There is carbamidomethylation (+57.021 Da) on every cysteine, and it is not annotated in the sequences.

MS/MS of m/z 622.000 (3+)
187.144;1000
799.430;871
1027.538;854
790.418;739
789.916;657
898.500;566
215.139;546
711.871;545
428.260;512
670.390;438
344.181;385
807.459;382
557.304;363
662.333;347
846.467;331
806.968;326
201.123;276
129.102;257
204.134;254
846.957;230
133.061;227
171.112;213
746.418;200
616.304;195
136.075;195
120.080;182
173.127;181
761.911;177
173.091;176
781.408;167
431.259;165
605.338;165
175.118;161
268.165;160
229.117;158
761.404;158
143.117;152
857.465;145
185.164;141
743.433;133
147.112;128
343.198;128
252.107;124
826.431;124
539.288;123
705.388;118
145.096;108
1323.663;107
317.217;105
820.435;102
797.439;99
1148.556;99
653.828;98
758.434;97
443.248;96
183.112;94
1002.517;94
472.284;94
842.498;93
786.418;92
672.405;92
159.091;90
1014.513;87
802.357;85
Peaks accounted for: 147.112 [y1 +K], 204.134 [y2 +G], 317.217 [y3 +I], 431.259 [y4 +N], 1323.663 [y12], 662.333 [y12 2+], 711.871 [y13 2+ +V], 761.404 [y14 2+ +V], 789.916 [y15 2+ +G], 846.467 [y16 2+ +I], 173.091 [b2 +AT], 343.198 [b4 +IG], 129.102 [y1-H2O], 653.828 [y12-NH3 2+], 781.408 [y15-NH3 2+], 268.165 [b3-H2O], 145.096 [a2], 761.911 [y14 2+ M+1], 790.418 [y15 2+ M+1]
Sequence: ATIGVVGNEEHNLVNIGK
How sure: 99%
Mods: none
Chemical formula: C80H134N24O27
Calculated mass: 1862.9850 Da
Matched intensity: 30%
Backbone bonds with an ion: 9 of 17
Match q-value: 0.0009
Precursor neutral mass: 1862.978 Da
Order not fixed by the main ion series: A1-T2, G7-V14

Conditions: The protein sample was treated with trypsin for digestion. Instrument: LTQ Orbitrap Elite; fragmentation: HCD.